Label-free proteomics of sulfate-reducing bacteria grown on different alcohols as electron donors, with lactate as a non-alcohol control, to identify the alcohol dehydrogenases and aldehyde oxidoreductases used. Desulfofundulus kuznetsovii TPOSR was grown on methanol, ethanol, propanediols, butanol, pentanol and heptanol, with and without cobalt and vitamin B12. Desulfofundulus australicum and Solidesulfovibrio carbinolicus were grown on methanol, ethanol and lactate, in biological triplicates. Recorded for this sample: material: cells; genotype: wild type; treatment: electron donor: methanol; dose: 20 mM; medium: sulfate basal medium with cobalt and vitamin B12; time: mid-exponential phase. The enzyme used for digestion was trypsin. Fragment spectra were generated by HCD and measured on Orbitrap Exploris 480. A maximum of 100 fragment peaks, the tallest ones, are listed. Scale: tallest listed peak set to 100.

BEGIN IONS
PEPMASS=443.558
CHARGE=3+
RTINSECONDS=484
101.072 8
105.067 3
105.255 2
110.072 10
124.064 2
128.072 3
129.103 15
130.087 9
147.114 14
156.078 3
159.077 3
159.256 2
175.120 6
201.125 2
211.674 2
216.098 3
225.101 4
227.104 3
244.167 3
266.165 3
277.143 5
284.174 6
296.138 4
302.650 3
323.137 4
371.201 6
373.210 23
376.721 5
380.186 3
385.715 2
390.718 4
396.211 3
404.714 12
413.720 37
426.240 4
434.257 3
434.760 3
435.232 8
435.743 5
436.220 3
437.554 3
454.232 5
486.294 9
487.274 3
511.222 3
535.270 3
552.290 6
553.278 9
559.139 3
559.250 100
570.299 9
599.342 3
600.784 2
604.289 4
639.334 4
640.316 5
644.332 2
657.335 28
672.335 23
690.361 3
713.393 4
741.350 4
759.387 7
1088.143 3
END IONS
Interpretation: RATDDLSQASHK
Assignment confidence: 99%
PTMs: none | Calculated monoisotopic mass: 1327.6480 Da | Intensity explained: 59% | Bonds covered: 6 of 11 | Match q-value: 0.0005
Peak assignments: 101.072 is immonium Q | 110.072 is immonium H | 129.103 is y1-H2O | 130.087 is y1-NH3 | 147.114 is y1 | 159.077 is internal-AS | 201.125 is internal-LS | 216.098 is internal-SQ | 225.101 is internal-SH | 266.165 is y2-H2O | 277.143 is y5-NH3^2+ | 284.174 is y2 | 296.138 is internal-ASH | 371.201 is y3 | 380.186 is b7^2+ | 385.715 is y7^2+ | 437.554 is precursor-H2O^3+ | 552.290 is y5-H2O | 553.278 is y5-NH3 | 559.250 is b5 | 570.299 is y5 | 639.334 is y6-H2O | 640.316 is y6-NH3 | 657.335 is y6 | 672.335 is b6 | 741.350 is b7-H2O